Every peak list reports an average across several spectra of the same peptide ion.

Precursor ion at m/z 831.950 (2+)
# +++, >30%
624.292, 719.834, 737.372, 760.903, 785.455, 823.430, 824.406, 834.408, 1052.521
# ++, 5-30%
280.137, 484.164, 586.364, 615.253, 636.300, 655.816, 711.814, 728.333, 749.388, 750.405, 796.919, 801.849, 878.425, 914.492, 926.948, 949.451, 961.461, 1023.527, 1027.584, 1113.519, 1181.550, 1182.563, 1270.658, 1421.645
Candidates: {"AAHLNELEAQVAQLR": 0.99}
Mods: none; Monoisotopic mass: 1661.8849 Da; Cleavages seen: 8 of 14; Stretches of unproven order: N5-E6, V11-R15
Assigned peaks: 280.137 [b3], 586.364 [y5], 636.300 [b6], 749.388 [b7], 750.405 [b7 M+1], 760.903 [y13^2], 785.455 [y7], 823.430 [precursor-17^2], 878.425 [b8], 914.492 [y8], 949.451 [b9], 1027.584 [y9], 1270.658 [y11]

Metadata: Taxon: Zea mays. Note that fragmentation was by CID.